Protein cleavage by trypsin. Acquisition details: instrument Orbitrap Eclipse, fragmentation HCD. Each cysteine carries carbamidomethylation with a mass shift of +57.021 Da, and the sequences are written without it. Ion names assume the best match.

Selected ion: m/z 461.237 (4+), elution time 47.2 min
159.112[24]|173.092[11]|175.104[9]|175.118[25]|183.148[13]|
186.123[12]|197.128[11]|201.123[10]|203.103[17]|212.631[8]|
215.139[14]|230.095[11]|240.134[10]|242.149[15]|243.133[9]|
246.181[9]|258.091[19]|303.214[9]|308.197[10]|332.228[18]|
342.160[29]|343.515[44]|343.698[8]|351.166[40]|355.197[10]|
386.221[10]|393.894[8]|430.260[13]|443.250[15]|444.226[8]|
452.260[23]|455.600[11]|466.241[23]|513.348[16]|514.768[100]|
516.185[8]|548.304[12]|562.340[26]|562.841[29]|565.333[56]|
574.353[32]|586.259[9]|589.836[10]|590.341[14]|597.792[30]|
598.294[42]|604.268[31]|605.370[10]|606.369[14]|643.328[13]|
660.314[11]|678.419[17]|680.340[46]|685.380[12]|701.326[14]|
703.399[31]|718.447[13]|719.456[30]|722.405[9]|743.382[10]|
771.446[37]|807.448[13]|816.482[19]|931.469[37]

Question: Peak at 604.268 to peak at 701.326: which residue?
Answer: Subtraction gives 97.058, which matches the residue mass of proline (P) (97.053).

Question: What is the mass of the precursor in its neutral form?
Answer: Result 1840.919 Da; calc: (m/z − 1.00728) × 4.

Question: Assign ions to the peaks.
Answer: y1 at 175.12; y2 at 303.21; y4 at 513.35; y7 at 771.45; y7++ at 386.22; y8 at 931.47; y8++ at 466.24; y9++ at 514.77; y9+++ at 343.52; b2 at 203.10; b5 at 604.27; b6 at 701.33; b6++ at 351.17; y13-NH3++ at 743.38; b5-H2O at 586.26; b6-H2O++ at 342.16; a2 at 175.10; internal-PIP at 308.20; internal-PCGSN at 516.19

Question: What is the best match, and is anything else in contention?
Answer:
1. TTHYTPIPCGSNPLKR (secure)
Likely co-fragmented peptide: KEPPLLELEGKK/3 at m/z 460.94, with y3 at 332.23; b3 at 355.20; b5 at 565.33; y5 at 574.35; b6 at 678.42; y6 at 703.40; y7 at 816.48